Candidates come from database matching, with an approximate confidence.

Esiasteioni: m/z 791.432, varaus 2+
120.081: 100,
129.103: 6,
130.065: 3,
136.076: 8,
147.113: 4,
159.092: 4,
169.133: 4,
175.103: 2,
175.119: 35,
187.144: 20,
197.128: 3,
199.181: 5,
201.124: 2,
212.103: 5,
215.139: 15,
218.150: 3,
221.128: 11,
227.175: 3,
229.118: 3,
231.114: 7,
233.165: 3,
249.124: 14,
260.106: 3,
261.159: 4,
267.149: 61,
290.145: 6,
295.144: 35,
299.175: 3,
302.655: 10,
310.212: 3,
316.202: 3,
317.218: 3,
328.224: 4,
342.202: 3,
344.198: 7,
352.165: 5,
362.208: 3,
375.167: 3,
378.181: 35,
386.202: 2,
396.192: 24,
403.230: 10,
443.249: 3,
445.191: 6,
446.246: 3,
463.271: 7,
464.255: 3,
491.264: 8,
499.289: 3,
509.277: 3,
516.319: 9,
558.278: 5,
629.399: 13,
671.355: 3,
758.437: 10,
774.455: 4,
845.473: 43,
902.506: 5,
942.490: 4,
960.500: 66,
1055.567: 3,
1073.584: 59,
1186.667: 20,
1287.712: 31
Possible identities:
* FFTLLDSELLLDR 0.99
Chemical formula: C74H116N16O22
Theoretical neutral mass: 1580.8450 Da
Explained intensity: 87%
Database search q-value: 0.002
Protein match: Expressed conserved protein (EmuJ_000412500, A0A068Y422)
Location: 21-33
Species: Echinococcus multilocularis
Ions assigned: immonium F = 120.081, y1+ = 175.119, internal-TL-CO = 187.144, internal-TL-H2O = 197.128, internal-LL-CO = 199.181, internal-LD-CO = 201.124, internal-TL = 215.139, internal-FT-CO = 221.128, internal-LL = 227.175, internal-LD = 229.118, internal-FT-H2O = 231.114, internal-FT = 249.124, a2+ = 267.149, y2+ = 290.145, b2+ = 295.144, internal-TLL-H2O = 310.212, internal-TLL = 328.224, internal-LLD = 342.202, internal-FTL-H2O = 344.198, internal-FTL = 362.208, b3-H2O+ = 378.181, y3-NH3+ = 386.202, b3+ = 396.192, y3+ = 403.230, internal-TLLD = 443.249, internal-LDSE = 445.191, b4-H2O+ = 491.264, y4-NH3+ = 499.289, b4+ = 509.277, y4+ = 516.319, y5+ = 629.399, y6+ = 758.437, y7+ = 845.473, y8-H2O+ = 942.490, y8+ = 960.500, y9-H2O+ = 1055.567, y9+ = 1073.584, y10+ = 1186.667, y11+ = 1287.712

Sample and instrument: The sample material stems from Echinococcus multilocularis. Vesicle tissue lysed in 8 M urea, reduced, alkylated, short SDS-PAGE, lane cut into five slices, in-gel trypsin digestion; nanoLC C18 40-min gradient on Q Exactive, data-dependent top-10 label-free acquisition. Sample details: material: metacestode vesicle tissue; method: nanoLC C18, Q Exactive, data-dependent label-free. Cleavage enzyme: trypsin. Note that fragmentation was by HCD.